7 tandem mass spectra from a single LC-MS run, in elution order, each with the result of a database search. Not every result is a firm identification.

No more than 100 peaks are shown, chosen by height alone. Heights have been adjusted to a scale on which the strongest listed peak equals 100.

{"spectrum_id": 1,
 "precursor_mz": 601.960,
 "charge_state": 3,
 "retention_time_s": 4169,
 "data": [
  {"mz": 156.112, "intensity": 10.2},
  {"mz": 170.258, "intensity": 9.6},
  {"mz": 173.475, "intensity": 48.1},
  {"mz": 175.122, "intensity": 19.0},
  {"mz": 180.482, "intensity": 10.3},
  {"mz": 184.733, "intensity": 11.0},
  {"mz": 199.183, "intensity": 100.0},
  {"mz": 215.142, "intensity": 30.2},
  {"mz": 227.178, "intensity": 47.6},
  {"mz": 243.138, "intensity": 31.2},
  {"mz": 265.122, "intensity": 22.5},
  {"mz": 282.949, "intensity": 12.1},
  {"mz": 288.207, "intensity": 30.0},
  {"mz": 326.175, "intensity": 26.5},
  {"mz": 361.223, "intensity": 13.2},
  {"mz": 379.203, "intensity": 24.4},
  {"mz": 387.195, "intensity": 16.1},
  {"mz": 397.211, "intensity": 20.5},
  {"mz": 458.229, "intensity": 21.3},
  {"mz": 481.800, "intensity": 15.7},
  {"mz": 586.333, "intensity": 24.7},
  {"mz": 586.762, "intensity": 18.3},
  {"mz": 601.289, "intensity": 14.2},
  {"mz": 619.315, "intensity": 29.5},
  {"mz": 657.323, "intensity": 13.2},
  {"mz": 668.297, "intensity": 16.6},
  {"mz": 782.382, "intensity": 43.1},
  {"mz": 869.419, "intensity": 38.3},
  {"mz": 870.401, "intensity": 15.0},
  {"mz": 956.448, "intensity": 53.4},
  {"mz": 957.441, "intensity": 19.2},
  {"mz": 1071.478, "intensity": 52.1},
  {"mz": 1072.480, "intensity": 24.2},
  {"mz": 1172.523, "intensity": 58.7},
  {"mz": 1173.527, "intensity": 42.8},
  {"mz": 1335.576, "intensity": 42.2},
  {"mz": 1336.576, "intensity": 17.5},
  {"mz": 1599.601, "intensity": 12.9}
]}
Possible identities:
#1 LLLEYTDSSYEEK[+58.0055]R - moderate
Observed mass: 1802.858 Da
Fragment matches: y1 at 175.122; a2 at 199.183; int LE-CO at 215.142; b2 at 227.178; int LE at 243.138; int YT at 265.122; y2 at 361.223; y9++ at 586.762; y4 at 619.315; y10++ at 668.297; y5 at 782.382; y6 at 869.419; y7 at 956.448; y8 at 1071.478; y8 M+1 at 1072.480; y9 at 1172.523; y9 M+1 at 1173.527; y10 at 1335.576; y10 M+1 at 1336.576

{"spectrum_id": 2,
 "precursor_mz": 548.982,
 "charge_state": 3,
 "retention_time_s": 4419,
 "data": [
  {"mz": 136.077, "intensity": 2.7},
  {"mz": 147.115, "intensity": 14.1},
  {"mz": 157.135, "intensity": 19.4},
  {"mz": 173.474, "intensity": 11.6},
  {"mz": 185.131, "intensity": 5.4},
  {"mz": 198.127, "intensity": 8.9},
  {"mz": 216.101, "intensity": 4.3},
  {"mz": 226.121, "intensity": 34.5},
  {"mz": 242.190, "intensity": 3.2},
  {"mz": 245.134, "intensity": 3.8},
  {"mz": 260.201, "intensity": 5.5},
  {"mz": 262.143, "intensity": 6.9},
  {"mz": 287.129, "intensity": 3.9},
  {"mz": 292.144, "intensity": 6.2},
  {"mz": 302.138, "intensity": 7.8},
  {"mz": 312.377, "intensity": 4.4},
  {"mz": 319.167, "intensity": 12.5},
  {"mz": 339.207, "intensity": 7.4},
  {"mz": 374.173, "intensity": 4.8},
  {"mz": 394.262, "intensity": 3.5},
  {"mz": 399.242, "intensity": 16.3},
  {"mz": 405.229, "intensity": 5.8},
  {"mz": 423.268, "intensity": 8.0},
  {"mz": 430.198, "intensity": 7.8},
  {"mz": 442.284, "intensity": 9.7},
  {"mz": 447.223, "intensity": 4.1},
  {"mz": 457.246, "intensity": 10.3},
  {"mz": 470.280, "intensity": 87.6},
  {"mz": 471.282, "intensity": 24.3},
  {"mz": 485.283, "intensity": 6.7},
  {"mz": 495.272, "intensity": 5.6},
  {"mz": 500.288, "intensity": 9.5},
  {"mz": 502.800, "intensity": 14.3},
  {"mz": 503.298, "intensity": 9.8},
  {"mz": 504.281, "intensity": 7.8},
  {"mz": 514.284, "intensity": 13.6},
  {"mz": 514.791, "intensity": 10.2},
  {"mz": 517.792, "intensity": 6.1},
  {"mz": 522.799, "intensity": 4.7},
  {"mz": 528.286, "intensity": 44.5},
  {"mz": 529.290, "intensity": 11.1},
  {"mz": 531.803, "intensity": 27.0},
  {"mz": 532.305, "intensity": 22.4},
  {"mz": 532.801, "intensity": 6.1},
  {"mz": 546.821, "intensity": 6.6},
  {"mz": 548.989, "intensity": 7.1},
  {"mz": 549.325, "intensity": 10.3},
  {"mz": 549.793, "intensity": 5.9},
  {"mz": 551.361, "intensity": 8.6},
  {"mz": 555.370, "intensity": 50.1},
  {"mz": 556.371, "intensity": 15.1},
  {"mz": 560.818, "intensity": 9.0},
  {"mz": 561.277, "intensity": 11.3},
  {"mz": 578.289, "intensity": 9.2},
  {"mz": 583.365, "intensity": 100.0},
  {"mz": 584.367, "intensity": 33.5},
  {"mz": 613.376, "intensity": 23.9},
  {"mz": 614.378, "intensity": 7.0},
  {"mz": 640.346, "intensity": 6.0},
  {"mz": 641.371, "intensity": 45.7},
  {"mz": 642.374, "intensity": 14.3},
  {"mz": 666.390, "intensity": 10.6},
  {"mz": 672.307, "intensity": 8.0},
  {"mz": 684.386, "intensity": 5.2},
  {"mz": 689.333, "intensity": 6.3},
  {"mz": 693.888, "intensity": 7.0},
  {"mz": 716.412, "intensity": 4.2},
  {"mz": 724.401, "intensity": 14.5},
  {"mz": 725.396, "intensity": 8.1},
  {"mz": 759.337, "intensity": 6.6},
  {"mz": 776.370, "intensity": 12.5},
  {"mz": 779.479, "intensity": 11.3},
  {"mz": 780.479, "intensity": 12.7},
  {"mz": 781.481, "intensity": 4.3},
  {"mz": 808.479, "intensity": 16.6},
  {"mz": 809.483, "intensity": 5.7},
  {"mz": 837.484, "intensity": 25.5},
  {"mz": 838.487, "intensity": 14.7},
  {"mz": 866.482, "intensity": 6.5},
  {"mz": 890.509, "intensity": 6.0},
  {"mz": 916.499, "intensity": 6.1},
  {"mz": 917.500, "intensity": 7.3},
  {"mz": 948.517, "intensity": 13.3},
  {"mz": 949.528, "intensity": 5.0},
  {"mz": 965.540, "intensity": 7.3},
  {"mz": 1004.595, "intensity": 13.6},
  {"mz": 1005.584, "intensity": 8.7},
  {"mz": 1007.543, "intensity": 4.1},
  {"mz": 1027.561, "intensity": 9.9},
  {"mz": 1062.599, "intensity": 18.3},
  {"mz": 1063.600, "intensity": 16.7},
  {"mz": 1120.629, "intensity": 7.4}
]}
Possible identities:
#1 RIEAIPQIDK[+58.0055]YLK - weak
Observed mass: 1643.924 Da
Fragment matches: Imm-Y at 136.077; y1 at 147.115; y2-H2O at 242.190; y2 at 260.201; int IPQ at 339.207; b3 at 399.242; y3 at 423.268; a4 at 442.284; b4 at 470.280; b4 M+1 at 471.282; y8-H2O++ at 522.799; y8++ at 531.803; y8++ M+1 at 532.305; parent+++ at 548.989; parent+++ M+1 at 549.325; a5 at 555.370; a5 M+1 at 556.371; int IDK[+58.0055]Y at 578.289; b5 at 583.365; b5 M+1 at 584.367; b11-H2O++ at 684.386; y5 at 724.401; a7 at 780.479; a7 M+1 at 781.481; b7 at 808.479; b7 M+1 at 809.483; y6 at 837.484; y6 M+1 at 838.487; y7-NH3 at 948.517; y7-NH3 M+1 at 949.528; y7 at 965.540; y8 at 1062.599; y8 M+1 at 1063.600

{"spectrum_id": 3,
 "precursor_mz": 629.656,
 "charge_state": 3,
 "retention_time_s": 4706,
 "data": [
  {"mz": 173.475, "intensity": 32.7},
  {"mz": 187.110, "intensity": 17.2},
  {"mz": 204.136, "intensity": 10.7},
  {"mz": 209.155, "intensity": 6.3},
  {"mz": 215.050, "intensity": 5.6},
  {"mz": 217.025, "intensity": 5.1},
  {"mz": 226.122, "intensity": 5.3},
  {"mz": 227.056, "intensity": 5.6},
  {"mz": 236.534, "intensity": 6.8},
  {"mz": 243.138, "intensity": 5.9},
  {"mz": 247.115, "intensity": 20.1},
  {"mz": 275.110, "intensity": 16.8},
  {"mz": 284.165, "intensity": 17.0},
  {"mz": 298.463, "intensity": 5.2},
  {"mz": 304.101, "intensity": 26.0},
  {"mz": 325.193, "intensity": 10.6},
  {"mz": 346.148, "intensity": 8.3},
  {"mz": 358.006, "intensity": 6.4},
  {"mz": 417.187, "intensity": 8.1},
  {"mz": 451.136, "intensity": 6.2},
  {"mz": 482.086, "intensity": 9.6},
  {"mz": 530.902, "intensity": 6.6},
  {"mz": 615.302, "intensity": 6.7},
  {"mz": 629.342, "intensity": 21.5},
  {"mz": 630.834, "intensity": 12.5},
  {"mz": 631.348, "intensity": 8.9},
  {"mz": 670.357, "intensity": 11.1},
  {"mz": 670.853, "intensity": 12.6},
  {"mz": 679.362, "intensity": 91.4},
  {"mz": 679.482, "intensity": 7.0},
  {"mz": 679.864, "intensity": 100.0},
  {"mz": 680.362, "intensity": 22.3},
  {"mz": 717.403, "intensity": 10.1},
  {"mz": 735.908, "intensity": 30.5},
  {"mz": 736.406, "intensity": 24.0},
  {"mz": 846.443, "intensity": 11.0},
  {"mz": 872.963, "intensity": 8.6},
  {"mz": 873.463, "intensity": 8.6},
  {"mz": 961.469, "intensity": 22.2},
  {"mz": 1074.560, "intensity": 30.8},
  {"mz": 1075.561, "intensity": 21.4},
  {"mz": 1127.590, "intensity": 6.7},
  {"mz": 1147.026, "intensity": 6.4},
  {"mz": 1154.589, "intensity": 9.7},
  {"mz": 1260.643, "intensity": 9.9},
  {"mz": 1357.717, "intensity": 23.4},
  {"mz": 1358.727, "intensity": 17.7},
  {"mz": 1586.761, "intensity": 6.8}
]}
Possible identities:
#1 AAC[+58.0055]LLPK[+58.0055]LDELRDEGK - moderate
Observed mass: 1885.946 Da
Fragment matches: y2-NH3 at 187.110; y2 at 204.136; int EL at 243.138; int C[+58.0055]L-CO at 247.115; int C[+58.0055]L at 275.110; int PK[+58.0055] at 284.165; b3 at 304.101; int AC[+58.0055]L at 346.148; b4 at 417.187; y11-H2O++ at 670.357; y11-NH3++ at 670.853; y11++ at 679.362; y11++ M+1 at 679.864; y11++ M+2 at 680.362; y6 at 717.403; y12++ at 735.908; y12++ M+1 at 736.406; y7 at 846.443; y14++ at 872.963; y14++ M+1 at 873.463; y8 at 961.469; y9 at 1074.560; y9 M+1 at 1075.561; y11 at 1357.717; y11 M+1 at 1358.727

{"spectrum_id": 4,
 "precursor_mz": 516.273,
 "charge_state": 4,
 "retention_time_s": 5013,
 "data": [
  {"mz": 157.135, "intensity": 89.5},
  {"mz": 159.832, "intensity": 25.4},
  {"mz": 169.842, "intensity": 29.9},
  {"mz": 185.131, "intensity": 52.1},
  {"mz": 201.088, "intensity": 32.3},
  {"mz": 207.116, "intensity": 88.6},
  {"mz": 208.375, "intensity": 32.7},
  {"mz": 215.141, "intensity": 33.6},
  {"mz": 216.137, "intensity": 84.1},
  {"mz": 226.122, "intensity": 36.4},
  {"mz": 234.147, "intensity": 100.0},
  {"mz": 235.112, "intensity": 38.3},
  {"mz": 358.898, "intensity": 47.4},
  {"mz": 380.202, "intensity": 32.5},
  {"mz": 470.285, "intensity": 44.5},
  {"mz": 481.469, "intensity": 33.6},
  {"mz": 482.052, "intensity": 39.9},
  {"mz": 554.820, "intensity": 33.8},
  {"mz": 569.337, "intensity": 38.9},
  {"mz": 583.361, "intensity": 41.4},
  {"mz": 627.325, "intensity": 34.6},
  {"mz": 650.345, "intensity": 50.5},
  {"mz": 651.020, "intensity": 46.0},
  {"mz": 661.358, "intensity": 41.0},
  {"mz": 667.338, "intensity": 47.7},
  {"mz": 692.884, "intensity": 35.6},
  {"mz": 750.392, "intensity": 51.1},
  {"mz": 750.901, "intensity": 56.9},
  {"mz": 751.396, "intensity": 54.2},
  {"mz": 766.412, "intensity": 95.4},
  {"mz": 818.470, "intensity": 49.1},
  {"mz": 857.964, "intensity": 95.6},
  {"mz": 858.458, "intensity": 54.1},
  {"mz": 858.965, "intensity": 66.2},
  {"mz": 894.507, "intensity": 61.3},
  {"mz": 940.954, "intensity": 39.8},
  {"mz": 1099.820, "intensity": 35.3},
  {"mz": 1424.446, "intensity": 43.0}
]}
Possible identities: no reliable match
Observed mass: 2061.063 Da

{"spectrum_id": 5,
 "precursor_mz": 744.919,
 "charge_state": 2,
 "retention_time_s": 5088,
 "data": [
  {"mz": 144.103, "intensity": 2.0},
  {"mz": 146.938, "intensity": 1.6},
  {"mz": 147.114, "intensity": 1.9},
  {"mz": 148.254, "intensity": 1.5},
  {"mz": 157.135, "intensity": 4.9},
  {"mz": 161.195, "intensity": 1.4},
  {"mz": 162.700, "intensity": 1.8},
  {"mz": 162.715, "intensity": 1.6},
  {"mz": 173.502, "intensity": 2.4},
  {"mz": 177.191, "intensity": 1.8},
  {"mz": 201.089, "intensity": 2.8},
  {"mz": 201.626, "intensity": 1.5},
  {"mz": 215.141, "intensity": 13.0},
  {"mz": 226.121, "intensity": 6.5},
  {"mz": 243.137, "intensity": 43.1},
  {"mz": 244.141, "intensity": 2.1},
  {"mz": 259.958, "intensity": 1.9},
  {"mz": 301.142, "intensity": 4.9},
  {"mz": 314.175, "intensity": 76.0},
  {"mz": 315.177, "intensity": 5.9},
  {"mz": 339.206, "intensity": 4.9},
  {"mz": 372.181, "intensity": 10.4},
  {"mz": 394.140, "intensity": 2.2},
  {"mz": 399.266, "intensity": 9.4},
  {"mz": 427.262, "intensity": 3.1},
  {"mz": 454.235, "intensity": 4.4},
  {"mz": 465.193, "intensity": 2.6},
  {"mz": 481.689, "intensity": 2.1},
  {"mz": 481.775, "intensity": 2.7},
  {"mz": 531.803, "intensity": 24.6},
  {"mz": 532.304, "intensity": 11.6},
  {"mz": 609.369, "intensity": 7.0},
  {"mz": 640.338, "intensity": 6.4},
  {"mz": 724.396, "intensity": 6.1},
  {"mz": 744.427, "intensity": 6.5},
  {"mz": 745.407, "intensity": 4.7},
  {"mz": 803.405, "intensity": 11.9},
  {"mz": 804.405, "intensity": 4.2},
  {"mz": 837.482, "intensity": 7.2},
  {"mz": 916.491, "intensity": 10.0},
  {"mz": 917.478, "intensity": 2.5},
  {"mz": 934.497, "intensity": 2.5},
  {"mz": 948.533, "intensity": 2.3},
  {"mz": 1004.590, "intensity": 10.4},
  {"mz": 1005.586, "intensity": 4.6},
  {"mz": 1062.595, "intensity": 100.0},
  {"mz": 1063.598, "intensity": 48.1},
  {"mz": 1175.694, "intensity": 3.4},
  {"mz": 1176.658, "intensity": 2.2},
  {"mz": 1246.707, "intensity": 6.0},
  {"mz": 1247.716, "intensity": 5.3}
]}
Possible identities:
#1 IEAIPQIDK[+58.0055]YLK - moderate
Observed mass: 1487.823 Da
Fragment matches: y1 at 147.114; int EA at 201.089; a2 at 215.141; int PQ at 226.121; b2 at 243.137; b2 M+1 at 244.141; b3 at 314.175; b3 M+1 at 315.177; int IPQ at 339.206; a4 at 399.266; b4 at 427.262; int PQID at 454.235; y8++ at 531.803; y8++ M+1 at 532.304; y4 at 609.369; int PQIDK[+58.0055] at 640.338; y5 at 724.396; int PQIDK[+58.0055]Y at 803.405; int PQIDK[+58.0055]Y M+1 at 804.405; y6 at 837.482; y8 at 1062.595; y8 M+1 at 1063.598; y10 at 1246.707; y10 M+1 at 1247.716

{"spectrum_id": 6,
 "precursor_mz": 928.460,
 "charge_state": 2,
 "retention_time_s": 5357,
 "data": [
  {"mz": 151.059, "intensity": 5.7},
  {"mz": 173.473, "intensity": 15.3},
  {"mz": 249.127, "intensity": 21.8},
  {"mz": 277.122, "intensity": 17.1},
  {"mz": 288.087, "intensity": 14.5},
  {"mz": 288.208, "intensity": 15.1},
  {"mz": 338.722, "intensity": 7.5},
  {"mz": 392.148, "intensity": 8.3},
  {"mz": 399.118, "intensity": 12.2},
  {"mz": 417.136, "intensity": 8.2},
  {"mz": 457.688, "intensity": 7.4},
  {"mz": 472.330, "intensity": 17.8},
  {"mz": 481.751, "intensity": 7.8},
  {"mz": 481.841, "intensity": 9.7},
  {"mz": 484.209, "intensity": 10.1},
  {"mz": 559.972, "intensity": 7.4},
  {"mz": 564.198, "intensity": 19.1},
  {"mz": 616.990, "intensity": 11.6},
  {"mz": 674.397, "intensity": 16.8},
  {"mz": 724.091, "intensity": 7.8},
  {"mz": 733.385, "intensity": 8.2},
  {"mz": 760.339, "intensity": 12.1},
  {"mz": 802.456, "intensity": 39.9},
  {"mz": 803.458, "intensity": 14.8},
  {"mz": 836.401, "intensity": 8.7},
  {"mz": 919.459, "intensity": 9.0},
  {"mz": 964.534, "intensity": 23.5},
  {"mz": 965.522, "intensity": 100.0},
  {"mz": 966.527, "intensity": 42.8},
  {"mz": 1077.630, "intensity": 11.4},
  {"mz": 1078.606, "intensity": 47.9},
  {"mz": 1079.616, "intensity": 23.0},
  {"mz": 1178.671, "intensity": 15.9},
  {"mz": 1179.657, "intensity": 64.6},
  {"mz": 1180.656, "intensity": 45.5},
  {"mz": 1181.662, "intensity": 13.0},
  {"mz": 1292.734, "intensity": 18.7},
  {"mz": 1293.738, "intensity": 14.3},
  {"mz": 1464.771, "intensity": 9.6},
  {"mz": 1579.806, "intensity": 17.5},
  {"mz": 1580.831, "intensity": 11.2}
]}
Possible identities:
#1 FEDGDLTLYQSN[+0.9840]AILR - very strong
Matched intensity: 76% | Observed mass: 1854.905 Da
Fragment matches: a2 at 249.127; b2 at 277.122; int DGD at 288.087; y2 at 288.208; b3 at 392.148; y4 at 472.330; b5 at 564.198; y6 at 674.397; b7-H2O at 760.339; y7 at 802.456; y7 M+1 at 803.458; parent-H2O++ at 919.459; y8 at 965.522; y8 M+1 at 966.527; y9 at 1078.606; y9 M+1 at 1079.616; y10 at 1179.657; y10 M+1 at 1180.656; y10 M+2 at 1181.662; y11 at 1292.734; y11 M+1 at 1293.738; y13 at 1464.771; y14 at 1579.806

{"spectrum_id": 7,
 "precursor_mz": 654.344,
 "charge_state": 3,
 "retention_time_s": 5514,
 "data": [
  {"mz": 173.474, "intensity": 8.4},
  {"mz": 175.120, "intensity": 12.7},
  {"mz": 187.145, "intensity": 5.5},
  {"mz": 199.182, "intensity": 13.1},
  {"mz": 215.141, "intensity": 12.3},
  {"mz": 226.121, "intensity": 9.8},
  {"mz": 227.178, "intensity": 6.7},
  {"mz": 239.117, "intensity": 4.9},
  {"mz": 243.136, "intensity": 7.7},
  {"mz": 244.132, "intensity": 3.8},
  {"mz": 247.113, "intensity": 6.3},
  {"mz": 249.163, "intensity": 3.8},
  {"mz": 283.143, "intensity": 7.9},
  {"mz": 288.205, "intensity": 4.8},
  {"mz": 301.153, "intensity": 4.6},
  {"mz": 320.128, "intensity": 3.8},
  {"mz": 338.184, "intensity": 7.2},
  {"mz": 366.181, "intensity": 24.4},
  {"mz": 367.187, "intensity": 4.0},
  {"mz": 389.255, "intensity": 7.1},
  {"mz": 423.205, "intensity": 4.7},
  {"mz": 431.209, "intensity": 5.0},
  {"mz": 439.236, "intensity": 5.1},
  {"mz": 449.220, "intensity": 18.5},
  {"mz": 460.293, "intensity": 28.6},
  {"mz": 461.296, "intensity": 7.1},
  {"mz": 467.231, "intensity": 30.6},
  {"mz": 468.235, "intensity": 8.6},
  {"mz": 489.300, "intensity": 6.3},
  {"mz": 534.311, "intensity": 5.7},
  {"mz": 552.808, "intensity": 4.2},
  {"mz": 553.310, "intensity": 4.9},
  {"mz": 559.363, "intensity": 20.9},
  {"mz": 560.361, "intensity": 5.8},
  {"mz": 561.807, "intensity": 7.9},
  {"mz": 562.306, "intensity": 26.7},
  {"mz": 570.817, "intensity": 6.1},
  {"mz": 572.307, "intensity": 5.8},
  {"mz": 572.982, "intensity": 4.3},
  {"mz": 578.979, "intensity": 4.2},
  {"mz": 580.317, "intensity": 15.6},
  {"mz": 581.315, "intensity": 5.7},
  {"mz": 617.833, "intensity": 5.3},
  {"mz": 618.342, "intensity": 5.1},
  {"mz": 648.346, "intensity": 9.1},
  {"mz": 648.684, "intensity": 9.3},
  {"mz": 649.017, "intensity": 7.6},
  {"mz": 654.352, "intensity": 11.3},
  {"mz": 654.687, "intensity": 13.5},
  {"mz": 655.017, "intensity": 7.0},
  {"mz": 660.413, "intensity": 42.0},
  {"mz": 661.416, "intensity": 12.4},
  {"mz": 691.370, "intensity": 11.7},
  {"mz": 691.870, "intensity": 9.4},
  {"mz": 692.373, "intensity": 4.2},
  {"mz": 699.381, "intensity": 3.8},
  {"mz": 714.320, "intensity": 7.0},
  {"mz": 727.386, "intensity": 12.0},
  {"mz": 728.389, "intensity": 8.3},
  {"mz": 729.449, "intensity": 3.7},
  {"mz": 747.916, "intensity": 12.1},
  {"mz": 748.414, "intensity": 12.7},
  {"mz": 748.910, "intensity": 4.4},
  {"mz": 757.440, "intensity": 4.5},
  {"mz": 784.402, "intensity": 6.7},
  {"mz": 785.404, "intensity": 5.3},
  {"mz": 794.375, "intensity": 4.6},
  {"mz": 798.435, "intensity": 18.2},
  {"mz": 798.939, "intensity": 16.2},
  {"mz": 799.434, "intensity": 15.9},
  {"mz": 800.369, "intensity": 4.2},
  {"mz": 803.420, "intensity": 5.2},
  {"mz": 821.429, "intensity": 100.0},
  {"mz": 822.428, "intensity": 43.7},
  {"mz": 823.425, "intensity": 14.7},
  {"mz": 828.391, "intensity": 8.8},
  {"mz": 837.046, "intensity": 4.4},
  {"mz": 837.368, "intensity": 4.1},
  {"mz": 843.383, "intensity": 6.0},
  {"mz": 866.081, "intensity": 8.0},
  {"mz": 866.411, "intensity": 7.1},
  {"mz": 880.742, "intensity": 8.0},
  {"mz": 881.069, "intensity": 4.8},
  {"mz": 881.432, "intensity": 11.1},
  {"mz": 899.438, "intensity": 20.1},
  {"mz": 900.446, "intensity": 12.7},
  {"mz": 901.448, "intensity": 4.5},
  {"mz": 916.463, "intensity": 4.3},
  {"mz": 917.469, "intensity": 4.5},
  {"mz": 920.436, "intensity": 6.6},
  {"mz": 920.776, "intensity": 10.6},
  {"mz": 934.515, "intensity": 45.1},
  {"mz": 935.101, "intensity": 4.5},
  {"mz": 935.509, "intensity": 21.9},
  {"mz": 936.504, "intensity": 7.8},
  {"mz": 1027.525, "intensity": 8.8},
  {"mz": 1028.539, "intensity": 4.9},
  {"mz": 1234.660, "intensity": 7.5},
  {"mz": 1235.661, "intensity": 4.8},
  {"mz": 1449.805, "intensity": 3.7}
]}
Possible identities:
#1 [+27.9949]-SLHTLFGDKLC[+58.0055]TVATLR - moderate
#2 S[+27.9949]LHTLFGDKLC[+58.0055]TVATLR - very weak
Too few site-determining ions to place the modification firmly.
Taxon: Homo sapiens | Observed mass: 1960.010 Da
Fragment matches, taking the likeliest candidate: y1 at 175.120; int TL-CO at 187.145; int TL at 215.141; int HT at 239.117; int DK at 244.132; y2 at 288.205; int GDK at 301.153; int FGD at 320.128; a3 at 338.184; b3 at 366.181; b3 M+1 at 367.187; y3 at 389.255; a4 at 439.236; b4-H2O at 449.220; y4 at 460.293; y4 M+1 at 461.296; b4 at 467.231; b4 M+1 at 468.235; y5 at 559.363; y5 M+1 at 560.361; b10-H2O++ at 561.807; b5-H2O at 562.306; b10++ at 570.817; b5 at 580.317; b5 M+1 at 581.315; y11++ at 617.833; parent-H2O+++ at 648.346; parent-H2O+++ M+1 at 648.684; parent-H2O+++ M+2 at 649.017; parent+++ at 654.352; parent+++ M+1 at 654.687; parent+++ M+2 at 655.017; y6 at 660.413; y6 M+1 at 661.416; y12++ at 691.370; y12++ M+1 at 691.870; y12++ M+2 at 692.373; b6 at 727.386; b6 M+1 at 728.389; y13++ at 747.916; y13++ M+1 at 748.414; y13++ M+2 at 748.910; b7 at 784.402; b7 M+1 at 785.404; y14++ at 798.435; y14++ M+1 at 798.939; y14++ M+2 at 799.434; y7-H2O at 803.420; y7 at 821.429; y7 M+1 at 822.428; y7 M+2 at 823.425; b8-H2O at 881.432; b8 at 899.438; b8 M+1 at 900.446; b8 M+2 at 901.448; y8 at 934.515; b9 at 1027.525; y11 at 1234.660; y11 M+1 at 1235.661

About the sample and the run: The biological material was derived from Rattus norvegicus. Proteolysis was carried out with trypsin. Spectrometer: Orbitrap Fusion.